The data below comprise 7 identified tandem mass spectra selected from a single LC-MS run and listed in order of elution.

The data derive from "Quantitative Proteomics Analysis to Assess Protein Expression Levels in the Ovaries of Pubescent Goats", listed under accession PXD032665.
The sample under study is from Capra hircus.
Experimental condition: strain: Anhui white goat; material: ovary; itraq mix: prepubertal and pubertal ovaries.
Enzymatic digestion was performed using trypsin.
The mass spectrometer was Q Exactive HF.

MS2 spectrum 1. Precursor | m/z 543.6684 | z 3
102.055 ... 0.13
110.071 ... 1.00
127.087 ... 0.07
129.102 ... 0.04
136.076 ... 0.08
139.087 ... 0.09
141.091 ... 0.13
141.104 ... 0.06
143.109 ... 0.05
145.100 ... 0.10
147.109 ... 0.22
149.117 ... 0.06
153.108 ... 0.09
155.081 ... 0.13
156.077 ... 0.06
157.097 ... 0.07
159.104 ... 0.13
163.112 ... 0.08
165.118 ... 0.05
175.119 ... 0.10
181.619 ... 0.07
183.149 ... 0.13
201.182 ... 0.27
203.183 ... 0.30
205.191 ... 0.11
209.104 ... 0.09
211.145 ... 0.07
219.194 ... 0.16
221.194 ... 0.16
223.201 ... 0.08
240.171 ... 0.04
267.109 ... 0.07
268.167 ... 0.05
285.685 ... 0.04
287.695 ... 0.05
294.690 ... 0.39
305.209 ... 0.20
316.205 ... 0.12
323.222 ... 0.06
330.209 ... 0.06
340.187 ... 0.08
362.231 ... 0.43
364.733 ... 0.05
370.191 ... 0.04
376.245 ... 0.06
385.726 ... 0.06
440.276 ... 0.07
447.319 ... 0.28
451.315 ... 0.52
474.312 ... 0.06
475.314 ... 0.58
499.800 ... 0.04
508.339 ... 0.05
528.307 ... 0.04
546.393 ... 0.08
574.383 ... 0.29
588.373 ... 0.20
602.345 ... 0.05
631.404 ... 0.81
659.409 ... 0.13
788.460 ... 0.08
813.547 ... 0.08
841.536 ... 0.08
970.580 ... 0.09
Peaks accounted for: 102.055 -> immonium E, 110.071 -> immonium H, 127.087 -> internal GP-CO, 129.102 -> internal VG-CO, 155.081 -> internal GP, 157.097 -> internal VG, 209.104 -> internal AH, 294.690 -> y2++, 305.209 -> tag ion, 330.209 -> y3++, 340.187 -> internal PLE, 362.231 -> b1, 385.726 -> y4-H2O++, 447.319 -> a2, 451.315 -> y1, 475.314 -> b2, 499.800 -> y6++, 528.307 -> y7++, 546.393 -> a3, 574.383 -> b3, 588.373 -> y2, 631.404 -> b4, 659.409 -> y3, 813.547 -> a6, 841.536 -> b6, 970.580 -> b7
Candidate peptides:
* (+304.21)-GLVGPLEAHK(+304.21) 0.99

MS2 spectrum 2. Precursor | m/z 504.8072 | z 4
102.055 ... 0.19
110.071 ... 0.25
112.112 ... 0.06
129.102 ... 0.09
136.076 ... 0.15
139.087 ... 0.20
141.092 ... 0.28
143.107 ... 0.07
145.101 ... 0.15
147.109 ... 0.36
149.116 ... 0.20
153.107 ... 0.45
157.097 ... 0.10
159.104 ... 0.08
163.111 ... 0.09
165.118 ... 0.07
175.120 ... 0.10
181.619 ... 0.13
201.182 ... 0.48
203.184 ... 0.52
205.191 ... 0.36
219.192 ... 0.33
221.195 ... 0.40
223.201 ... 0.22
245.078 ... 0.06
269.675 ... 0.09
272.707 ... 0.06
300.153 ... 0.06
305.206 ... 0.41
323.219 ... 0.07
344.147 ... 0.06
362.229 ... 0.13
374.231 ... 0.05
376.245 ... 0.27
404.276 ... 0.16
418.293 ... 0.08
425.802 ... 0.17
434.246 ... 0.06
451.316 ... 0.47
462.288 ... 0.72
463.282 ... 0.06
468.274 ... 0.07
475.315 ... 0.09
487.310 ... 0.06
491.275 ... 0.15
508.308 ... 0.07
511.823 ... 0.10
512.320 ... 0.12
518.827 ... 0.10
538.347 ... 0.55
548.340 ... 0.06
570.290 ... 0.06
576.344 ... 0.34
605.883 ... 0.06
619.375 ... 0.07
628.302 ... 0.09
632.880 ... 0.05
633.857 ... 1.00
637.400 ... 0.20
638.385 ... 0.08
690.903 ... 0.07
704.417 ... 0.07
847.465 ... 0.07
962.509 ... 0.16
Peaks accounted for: 102.055 -> immonium E, 269.675 -> y2++, 362.229 -> b1, 451.316 -> y1, 462.288 -> b3++, 463.282 -> a2, 491.275 -> b2, 518.827 -> b4++, 538.347 -> y2, 576.344 -> b5++, 633.857 -> b6++
Candidate peptides:
* (+304.21)-GEK(+304.21)LDDLVSK(+304.21) 0.99

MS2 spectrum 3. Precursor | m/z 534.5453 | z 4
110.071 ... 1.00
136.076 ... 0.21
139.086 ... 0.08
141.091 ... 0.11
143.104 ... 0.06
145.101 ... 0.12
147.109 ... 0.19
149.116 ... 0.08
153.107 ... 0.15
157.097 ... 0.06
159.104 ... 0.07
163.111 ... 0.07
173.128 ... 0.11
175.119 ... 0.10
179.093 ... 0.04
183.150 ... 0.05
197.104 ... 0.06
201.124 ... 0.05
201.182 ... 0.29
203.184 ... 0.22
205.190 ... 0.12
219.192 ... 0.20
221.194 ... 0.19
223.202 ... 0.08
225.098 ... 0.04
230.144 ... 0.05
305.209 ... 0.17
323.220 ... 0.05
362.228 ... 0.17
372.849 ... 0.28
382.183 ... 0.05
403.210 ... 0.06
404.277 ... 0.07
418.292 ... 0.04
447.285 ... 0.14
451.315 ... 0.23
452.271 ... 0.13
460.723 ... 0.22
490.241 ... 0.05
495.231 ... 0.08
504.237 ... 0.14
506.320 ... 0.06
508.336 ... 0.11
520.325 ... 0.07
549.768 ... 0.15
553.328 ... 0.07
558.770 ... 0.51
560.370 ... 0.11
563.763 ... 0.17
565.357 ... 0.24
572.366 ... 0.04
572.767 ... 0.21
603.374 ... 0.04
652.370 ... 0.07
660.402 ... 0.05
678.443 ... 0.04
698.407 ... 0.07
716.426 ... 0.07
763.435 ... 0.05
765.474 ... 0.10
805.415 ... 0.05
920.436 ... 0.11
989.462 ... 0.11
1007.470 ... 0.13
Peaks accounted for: 110.071 -> immonium H, 382.183 -> b7+++, 403.210 -> b4++, 451.315 -> y1, 460.723 -> b5++, 495.231 -> b6-H2O++, 504.237 -> b6++, 508.336 -> y2, 553.328 -> b2, 563.763 -> b7-H2O++, 565.357 -> y3, 572.767 -> b7++, 678.443 -> y4, 765.474 -> y5, 805.415 -> b4, 920.436 -> b5, 989.462 -> b6-H2O, 1007.470 -> b6
Candidate peptides:
* (+304.21)-FTHDDSHLISLGGK(+304.21) 0.99

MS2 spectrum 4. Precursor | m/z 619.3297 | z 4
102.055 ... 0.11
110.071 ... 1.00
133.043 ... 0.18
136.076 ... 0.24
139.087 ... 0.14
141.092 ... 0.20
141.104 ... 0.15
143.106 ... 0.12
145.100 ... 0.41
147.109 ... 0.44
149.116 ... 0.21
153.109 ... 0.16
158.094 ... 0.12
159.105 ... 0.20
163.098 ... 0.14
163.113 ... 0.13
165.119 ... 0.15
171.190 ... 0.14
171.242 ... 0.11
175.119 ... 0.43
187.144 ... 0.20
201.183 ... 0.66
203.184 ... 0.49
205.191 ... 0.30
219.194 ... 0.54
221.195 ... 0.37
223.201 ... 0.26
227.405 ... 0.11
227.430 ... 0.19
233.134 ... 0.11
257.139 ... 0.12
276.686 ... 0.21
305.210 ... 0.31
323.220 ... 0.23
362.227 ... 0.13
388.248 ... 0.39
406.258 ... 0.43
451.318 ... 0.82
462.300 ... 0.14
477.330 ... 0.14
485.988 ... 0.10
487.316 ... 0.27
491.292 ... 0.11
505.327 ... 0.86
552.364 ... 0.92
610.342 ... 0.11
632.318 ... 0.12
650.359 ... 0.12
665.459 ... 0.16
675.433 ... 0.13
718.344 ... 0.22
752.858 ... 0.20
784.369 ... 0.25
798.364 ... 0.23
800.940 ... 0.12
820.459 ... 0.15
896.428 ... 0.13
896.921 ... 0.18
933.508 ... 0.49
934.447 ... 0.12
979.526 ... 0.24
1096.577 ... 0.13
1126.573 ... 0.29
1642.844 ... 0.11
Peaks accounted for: 110.071 -> immonium H, 133.043 -> immonium C(cam), 276.686 -> y2++, 305.210 -> tag ion, 406.258 -> b1, 451.318 -> y1, 477.330 -> a2, 487.316 -> b2-H2O, 505.327 -> b2, 552.364 -> y2, 632.318 -> b9++, 665.459 -> y3, 675.433 -> b4, 718.344 -> b11++, 798.364 -> b12++, 896.428 -> b14-H2O++, 979.526 -> b7, 1126.573 -> b8
Candidate peptides:
* (+304.21)-TVIGC(+57.02)SGFHGDC(+57.02)LTLTK(+304.21) 0.99

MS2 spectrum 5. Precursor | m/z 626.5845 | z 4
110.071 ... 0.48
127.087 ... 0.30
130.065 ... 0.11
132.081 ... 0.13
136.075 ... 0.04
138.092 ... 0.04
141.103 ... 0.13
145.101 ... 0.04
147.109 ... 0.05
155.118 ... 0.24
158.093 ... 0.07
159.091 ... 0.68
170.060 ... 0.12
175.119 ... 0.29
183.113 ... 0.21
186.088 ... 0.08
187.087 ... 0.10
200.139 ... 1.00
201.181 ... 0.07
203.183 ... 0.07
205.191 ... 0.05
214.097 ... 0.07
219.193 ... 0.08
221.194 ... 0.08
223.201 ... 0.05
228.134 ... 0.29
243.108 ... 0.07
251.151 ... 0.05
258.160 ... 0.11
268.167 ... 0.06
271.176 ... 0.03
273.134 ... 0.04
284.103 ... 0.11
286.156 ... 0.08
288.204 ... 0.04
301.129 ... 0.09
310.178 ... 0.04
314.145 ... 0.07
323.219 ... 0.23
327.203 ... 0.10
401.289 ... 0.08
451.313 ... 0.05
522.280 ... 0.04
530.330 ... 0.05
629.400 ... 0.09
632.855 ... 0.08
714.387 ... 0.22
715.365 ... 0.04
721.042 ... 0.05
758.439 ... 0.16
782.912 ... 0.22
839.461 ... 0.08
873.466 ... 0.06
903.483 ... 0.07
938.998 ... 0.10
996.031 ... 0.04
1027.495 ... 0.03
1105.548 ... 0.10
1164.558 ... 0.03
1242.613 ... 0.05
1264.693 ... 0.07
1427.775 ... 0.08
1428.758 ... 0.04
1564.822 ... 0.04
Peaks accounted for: 110.071 -> immonium H, 136.075 -> immonium Y, 158.093 -> y1-NH3, 159.091 -> immonium W, 175.119 -> y1, 243.108 -> internal NAG, 271.176 -> y2-NH3, 288.204 -> y2, 314.145 -> internal NAGA, 401.289 -> y3, 530.330 -> y4, 629.400 -> y5, 758.439 -> y6, 873.466 -> y7, 1105.548 -> y9-H2O, 1242.613 -> y10-H2O
Candidate peptides:
* (+304.21)-NLVWNAGALHYSDEVEIIR 0.90

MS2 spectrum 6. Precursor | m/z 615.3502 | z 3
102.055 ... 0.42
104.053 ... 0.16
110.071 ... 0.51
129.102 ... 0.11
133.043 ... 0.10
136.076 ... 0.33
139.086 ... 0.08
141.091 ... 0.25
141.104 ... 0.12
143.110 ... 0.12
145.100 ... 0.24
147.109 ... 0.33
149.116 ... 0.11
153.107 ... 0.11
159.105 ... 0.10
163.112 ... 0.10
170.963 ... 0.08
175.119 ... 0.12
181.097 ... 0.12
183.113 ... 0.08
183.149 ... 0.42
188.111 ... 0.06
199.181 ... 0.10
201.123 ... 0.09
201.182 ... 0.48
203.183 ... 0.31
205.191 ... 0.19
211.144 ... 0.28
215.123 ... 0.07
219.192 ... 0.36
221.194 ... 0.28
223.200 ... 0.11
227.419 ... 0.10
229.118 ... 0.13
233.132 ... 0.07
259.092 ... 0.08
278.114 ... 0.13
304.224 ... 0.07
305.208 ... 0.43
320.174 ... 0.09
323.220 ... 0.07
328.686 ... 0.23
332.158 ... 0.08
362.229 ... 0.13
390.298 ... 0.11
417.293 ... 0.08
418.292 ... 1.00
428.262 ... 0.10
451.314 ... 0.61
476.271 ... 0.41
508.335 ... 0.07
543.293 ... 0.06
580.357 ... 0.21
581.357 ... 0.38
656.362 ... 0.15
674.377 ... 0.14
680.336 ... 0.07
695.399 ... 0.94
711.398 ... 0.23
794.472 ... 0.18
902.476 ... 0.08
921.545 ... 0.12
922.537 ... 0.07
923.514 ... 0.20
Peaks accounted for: 102.055 -> immonium E, 104.053 -> immonium M, 136.076 -> immonium Y, 305.208 -> tag ion, 390.298 -> a1, 418.292 -> b1, 451.314 -> y1, 580.357 -> y2, 581.357 -> b2, 695.399 -> b3, 711.398 -> y3, 794.472 -> b4, 921.545 -> y5, 923.514 -> b5
Candidate peptides:
* (+304.21)-IYNVEPLMEK(+304.21) 0.99

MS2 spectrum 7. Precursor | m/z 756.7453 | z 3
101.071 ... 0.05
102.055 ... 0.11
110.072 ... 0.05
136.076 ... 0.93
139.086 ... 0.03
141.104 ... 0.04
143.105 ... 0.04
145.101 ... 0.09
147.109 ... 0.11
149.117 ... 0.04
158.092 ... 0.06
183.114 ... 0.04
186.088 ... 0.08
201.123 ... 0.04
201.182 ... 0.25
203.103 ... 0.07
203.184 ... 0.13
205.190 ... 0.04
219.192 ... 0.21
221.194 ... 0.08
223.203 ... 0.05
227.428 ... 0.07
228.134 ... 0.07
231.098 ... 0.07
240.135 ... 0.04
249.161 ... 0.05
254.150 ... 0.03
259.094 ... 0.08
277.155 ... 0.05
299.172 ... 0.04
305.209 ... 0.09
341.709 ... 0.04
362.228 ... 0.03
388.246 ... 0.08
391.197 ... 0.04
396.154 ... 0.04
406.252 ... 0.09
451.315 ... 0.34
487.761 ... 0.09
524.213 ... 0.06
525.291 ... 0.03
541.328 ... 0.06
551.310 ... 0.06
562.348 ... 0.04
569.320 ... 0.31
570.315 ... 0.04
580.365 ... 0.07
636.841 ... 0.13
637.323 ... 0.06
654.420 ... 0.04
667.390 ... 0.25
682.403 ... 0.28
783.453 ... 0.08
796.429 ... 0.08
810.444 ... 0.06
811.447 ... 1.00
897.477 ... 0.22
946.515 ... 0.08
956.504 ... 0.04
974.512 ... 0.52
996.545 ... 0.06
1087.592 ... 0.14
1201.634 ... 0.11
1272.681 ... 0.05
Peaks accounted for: 102.055 -> immonium E, 136.076 -> immonium Y, 158.092 -> internal NA-CO, 186.088 -> internal NA, 201.123 -> internal VT, 203.103 -> internal TE-CO, 228.134 -> internal LN, 231.098 -> internal TE, 249.161 -> internal YI-CO, 277.155 -> internal YI, 299.172 -> internal LNA, 305.209 -> tag ion, 391.197 -> internal YLN, 451.315 -> y1, 525.291 -> y7-H2O++, 541.328 -> a2, 551.310 -> b2-H2O, 562.348 -> y2-H2O, 569.320 -> b2, 667.390 -> y3, 682.403 -> b3, 783.453 -> a4, 796.429 -> y4, 811.447 -> b4, 897.477 -> y5, 946.515 -> a5, 956.504 -> b5-H2O, 974.512 -> b5, 996.545 -> y6, 1087.592 -> b6, 1201.634 -> b7, 1272.681 -> b8
Candidate peptides:
* (+304.21)-TYIEYLNAVTESEK(+304.21) 0.99